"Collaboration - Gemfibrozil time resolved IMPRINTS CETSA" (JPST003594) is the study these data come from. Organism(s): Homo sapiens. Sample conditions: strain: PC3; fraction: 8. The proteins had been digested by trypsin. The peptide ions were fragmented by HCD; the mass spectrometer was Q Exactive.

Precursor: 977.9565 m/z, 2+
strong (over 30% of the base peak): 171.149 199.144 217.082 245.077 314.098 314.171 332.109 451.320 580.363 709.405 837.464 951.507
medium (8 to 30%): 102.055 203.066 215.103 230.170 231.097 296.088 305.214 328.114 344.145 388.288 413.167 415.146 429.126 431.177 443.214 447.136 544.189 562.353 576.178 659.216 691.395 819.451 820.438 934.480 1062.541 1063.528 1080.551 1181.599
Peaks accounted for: 451.32 is y1 +K(tmtpro), 580.36 is y2 +E, 709.41 is y3 +E, 837.46 is y4 +Q, 951.51 is y5 +N, 1080.55 is y6 +E, 1181.60 is y7 +T, 199.14 is b2 +VV, 314.17 is b3 +D, 443.21 is b4 +E, 562.35 is y2-H2O, 691.40 is y3-H2O, 819.45 is y4-H2O, 820.44 is y4-NH3, 934.48 is y5-NH3, 1062.54 is y6-H2O, 1063.53 is y6-NH3, 171.15 is a2, 203.07 is int(SD), 215.10 is int(VD), 217.08 is int(ES), 231.10 is int(ET), 245.08 is int(DE), 314.10 is int(DES-H2O), 332.11 is int(DES), 344.15 is int(VDE), 431.18 is int(VDES), 447.14 is int(DESD), 102.06 is Imm-E, 305.21 is whole tag
Sequences that fit:
  VVDESDETENQEEK(tmtpro) | near certain
PTMs: a TMTpro tag on K14; Chemical formula: C73[13C]7H128N18[15N]2O36; Calculated monoisotopic mass: 1953.8976 Da; Mass error: +0.5 ppm; Cleavages seen: 10 of 13; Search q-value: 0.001; Protein's organism: Homo sapiens